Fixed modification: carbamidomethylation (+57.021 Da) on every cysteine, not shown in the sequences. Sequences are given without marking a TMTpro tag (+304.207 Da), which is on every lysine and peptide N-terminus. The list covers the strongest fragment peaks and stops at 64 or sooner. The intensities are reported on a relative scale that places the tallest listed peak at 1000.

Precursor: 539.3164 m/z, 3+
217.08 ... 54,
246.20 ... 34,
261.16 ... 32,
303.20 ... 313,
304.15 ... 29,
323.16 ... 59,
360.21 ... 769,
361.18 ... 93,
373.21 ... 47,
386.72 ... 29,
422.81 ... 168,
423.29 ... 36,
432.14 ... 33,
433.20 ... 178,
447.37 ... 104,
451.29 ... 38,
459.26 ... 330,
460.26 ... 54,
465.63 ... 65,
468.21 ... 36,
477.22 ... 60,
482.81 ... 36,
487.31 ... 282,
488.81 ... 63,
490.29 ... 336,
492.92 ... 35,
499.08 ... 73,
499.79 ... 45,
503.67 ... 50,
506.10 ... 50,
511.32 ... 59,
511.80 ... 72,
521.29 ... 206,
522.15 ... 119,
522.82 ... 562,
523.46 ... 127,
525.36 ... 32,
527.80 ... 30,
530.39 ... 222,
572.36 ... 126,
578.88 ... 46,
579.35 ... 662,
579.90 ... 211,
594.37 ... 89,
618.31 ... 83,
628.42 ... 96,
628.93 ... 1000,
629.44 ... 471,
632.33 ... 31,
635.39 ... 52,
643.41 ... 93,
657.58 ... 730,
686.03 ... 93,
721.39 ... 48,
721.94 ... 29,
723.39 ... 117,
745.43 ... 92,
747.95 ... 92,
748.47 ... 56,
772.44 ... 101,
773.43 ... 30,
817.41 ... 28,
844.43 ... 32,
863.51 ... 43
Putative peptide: TPELVEALVGGAR (firm, 99%)
PTMs: only the fixed ones
Intensity explained: 61%
Protein: Ribosomal RNA small subunit methyltransferase I (rsmI, A0A291Q9S1)
Location: 73-85
Species: Streptomyces formicae
Stretches of unproven order: T1-E3
What each peak is:
ion	m/z
y2+	246.20
y3+	303.20
y4+	360.21
y4+ iso1	361.18
y8++	386.72
b5++	422.81
y5+	459.26
y5+ iso1	460.26
b6++	487.31
y10++	492.92
b7++	522.82
y6+	572.36
b8++	579.35
b9++	628.93
b3+	632.33
y7+	643.41
b10++	657.58
b11++	686.03
b12++	721.39
b4+	745.43
y8+	772.44
y8+ iso1	773.43
b5+	844.43

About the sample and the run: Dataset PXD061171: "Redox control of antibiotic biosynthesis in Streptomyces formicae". The sample was prepared from Streptomyces formicae. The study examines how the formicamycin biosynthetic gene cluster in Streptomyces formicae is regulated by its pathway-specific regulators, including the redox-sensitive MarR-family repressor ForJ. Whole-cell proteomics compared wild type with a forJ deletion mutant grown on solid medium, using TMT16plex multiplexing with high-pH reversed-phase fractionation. The sample: material: whole-cell biomass; medium: SFM agar; time: 5 days growth. Proteolysis: trypsin. The fragmentation method was CID, and the measurements were made on Orbitrap Eclipse. MS2 resolution: low (0.5 m/z tolerance).